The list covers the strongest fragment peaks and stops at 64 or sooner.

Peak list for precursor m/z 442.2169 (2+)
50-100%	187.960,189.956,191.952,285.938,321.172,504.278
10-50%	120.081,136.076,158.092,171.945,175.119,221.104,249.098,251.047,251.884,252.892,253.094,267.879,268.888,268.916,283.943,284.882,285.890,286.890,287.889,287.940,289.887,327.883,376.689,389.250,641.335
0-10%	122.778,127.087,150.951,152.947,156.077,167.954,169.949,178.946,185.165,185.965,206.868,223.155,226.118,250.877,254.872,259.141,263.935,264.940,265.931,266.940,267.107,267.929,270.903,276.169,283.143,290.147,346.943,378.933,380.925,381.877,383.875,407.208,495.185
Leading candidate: [+42.0106]-AEHDLTR, 0.99
Modifications: acetylation on the N-terminus; Formula: C36H58N12O14; Calculated mass: 882.4195 Da; Matched intensity: 25%; Organism: Salpingoeca rosetta; Measured neutral mass: 882.419 Da; Order not fixed by the main ion series: A1-E2
Assigned peaks: 158.09: y1-NH3+, 175.12: y1+, 259.14: y2-NH3+, 276.17: y2+, 321.17: y5++, 376.69: y6-H2O++, 389.25: y3+, 495.19: b4+, 504.28: y4+, 641.34: y5+

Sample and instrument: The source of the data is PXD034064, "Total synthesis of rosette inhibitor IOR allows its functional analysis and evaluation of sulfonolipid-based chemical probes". The protein sample was treated with trypsin for digestion.